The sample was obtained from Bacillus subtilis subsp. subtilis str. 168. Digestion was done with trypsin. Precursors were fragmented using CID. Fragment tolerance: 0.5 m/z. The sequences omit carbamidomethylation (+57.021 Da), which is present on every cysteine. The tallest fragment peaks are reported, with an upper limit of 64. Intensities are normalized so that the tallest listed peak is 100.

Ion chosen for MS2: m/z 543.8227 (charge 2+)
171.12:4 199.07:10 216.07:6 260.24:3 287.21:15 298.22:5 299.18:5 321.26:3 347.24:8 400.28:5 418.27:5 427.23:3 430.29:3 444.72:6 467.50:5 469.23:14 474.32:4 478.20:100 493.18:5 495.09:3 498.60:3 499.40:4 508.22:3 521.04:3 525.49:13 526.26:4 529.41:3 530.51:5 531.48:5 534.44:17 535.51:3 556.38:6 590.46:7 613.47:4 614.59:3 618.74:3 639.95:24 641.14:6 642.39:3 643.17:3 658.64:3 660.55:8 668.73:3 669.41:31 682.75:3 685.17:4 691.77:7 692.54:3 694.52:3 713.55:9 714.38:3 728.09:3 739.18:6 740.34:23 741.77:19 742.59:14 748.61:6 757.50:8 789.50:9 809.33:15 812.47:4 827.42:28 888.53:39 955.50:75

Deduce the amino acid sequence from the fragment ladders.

Neutral precursor mass: 1085.631 Da, from m/z 543.8227 at charge 2+.

y ladder (C-terminus first), start = water + proton (19.018):
y2 260.24: +241.22 = a gap that fits K/Q + L/I (order open)
y3 347.24: +87.00 = S
y4 418.27: +71.03 = A
y5 531.48: +113.21 = L/I
y6 660.55: +129.07 = E
y7 789.50: +128.95 = E
y8 888.53: +99.03 = V
The last y ion falls 198.11 short of MH+, which corresponds to a gap that fits P + T, or V + V (order open)

For the b series, read from the N-terminus and start from a proton (1.007):
b2 199.07: +198.06 = a gap that fits P + T, or V + V (order open)
b3 298.22: +99.15 = V
b4 427.23: +129.01 = E
b5 556.38: +129.15 = E
b6 669.41: +113.03 = L/I
b7 740.34: +70.93 = A
b8 827.42: +87.08 = S
b9 955.50: +128.08 = K/Q
Beyond the last b ion, up to the whole peptide (MH+, less water): 113.13 = L/I

Reading, N- to C-terminus: [198.06 Da]VEELAS(K/Q)L (unresolved stretches are given as masses). L = Leu or Ile.

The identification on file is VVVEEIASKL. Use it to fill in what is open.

Gap 198.06 -> VV (198.137)
Total: 1085.633 Da calculated, 1085.631 Da from the precursor.

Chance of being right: 99%
Peak labels: 260.24 = y2, 347.24 = y3, 418.27 = y4, 531.48 = y5, 660.55 = y6, 789.50 = y7, 888.53 = y8, 199.07 = b2, 298.22 = b3, 427.23 = b4, 556.38 = b5, 669.41 = b6, 740.34 = b7, 827.42 = b8, 955.50 = b9, 478.20 = b9^2, 400.28 = y4-H2O, 642.39 = y6-H2O, 809.33 = b8-H2O, 171.12 = a2